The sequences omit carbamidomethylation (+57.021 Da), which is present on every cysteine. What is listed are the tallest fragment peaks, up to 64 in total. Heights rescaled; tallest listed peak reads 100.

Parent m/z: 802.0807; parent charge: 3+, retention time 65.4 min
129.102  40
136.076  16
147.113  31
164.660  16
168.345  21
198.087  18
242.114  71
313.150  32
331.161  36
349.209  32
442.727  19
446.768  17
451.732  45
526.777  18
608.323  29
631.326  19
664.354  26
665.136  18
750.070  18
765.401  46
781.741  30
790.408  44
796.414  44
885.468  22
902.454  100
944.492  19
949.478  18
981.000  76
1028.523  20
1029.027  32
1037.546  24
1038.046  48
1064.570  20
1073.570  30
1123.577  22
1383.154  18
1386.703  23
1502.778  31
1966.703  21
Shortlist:
* GTTAIGTARDTVASTVHTTVDTTK (confidence 0.90)
Modified residues: none | Theoretical neutral mass: 2403.2241 Da | Share of listed intensity explained: 70% | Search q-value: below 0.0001 | Taxon: Trichoplusia ni | Observed mass: 2403.220 Da | Order taken from the database: G1-T2, T3-A4, G6-D10, T11-A13, S14-V16, T19-D21
Annotation:
129.102  40 (y1-H2O+)
136.076  16 (unassigned)
147.113  31 (y1+)
164.660  16 (unassigned)
168.345  21 (unassigned)
198.087  18 (unassigned)
242.114  71 (b3-H2O+)
313.150  32 (b4-H2O+)
331.161  36 (b4+)
349.209  32 (y3+)
442.727  19 (y8-H2O++)
446.768  17 (unassigned)
451.732  45 (y8++)
526.777  18 (unassigned)
608.323  29 (b13++)
631.326  19 (unassigned)
664.354  26 (y6+)
665.136  18 (unassigned)
750.070  18 (unassigned)
765.401  46 (y7+)
781.741  30 (unassigned)
790.408  44 (unassigned)
796.414  44 (precursor-NH3+++)
885.468  22 (unassigned)
902.454  100 (y8+)
944.492  19 (b10+)
949.478  18 (unassigned)
981.000  76 (y19++)
1028.523  20 (b21++)
1029.027  32 (y20-NH3++)
1037.546  24 (y20++)
1038.046  48 (y20++ isotope)
1064.570  20 (unassigned)
1073.570  30 (unassigned)
1123.577  22 (y22++)
1383.154  18 (unassigned)
1386.703  23 (b15-NH3+)
1502.778  31 (b16+)
1966.703  21 (unassigned)

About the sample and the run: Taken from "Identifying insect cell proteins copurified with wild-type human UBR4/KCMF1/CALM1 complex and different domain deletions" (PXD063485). The analysed material came from Trichoplusia ni. Experimental condition: strain: High Five cells; material: purified recombinant human UBR4/KCMF1/CALM1 complex with copurified insect proteins; extract: HisTrap affinity and size-exclusion purification. The proteins had been digested by trypsin. The instrument in this experiment was Orbitrap Exploris 480; ions were fragmented by HCD.